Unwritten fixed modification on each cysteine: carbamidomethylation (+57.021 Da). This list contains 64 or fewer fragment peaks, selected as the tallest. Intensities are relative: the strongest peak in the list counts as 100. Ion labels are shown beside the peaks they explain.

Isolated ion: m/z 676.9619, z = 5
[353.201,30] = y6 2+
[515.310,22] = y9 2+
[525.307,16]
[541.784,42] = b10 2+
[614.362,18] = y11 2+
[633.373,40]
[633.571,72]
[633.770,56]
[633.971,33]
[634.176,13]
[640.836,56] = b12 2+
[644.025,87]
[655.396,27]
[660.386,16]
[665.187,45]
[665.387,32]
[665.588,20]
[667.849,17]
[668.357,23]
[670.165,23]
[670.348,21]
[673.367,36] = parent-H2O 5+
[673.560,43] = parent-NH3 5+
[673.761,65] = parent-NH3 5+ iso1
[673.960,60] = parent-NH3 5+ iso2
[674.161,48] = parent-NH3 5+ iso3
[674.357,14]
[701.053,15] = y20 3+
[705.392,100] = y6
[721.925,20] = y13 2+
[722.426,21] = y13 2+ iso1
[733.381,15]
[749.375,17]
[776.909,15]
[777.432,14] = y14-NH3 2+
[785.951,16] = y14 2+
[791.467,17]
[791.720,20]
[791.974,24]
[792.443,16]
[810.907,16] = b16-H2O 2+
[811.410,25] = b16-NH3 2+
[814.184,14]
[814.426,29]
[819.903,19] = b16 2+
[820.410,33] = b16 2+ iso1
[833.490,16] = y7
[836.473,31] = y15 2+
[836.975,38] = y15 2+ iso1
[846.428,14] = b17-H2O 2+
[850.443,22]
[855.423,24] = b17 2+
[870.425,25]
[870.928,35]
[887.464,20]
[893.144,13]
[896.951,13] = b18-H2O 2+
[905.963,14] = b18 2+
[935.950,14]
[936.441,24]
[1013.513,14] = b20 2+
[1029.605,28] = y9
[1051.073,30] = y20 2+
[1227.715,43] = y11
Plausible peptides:
- KPETEAARAQPTPSSSATQSKPTPVKPNYALK [0.90]
Molecular formula: C147H242N42O49
Calculated mass: 3379.7736 Da
Cleavages seen: 11 of 31
Protein's organism: Homo sapiens
Measured neutral mass: 3379.773 Da

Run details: The biological source of the sample is Homo sapiens. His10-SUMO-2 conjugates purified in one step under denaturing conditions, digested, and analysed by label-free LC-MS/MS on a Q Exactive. Conditions of this sample: strain: U2OS; treatment: hydroxyurea; time: 24 h; extract: His10-SUMO-2 conjugate purification (denaturing). Proteins were digested with trypsin. Fragmentation was carried out by HCD.